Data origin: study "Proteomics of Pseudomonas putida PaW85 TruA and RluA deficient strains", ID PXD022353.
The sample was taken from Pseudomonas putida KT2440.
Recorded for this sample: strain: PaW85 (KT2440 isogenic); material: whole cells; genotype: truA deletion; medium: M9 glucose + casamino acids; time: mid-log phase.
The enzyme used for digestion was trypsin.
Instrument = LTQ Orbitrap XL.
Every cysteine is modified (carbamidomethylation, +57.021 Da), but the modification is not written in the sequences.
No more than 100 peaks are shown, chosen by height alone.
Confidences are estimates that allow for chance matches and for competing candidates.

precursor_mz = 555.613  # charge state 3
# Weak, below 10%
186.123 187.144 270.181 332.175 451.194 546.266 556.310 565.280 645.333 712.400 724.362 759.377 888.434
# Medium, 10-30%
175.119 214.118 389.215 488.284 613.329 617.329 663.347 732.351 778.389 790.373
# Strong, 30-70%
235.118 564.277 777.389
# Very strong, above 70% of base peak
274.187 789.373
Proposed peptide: HPSEIVNVGDEVDVR, 99%
Modifications: none | Molecular formula: C70H113N21O26 | Calculated mass: 1663.8166 Da | Share of listed intensity explained: 93% | Cleavages seen: 12 of 14 | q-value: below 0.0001 | Protein: 30S ribosomal protein S1 (rpsA, Q88M03) | Taxon: Pseudomonas putida | Measured neutral mass: 1663.817 Da | Residues the ladder does not order: H1-P2, S3-E4
Peak annotations:
  175.119 y1
  186.123 VN-28 internal
  214.118 VN internal
  235.118 b2
  274.187 y2
  332.175 b6(2+)
  389.215 y3
  451.194 b4
  488.284 y4
  546.266 b5-18
  564.277 b5
  565.280 b5 iso1
  617.329 y5
  645.333 b6-18
  663.347 b6
  732.351 y6
  759.377 b7-18
  777.389 b7
  778.389 b7 iso1
  789.373 y7
  790.373 y7 iso1
  888.434 y8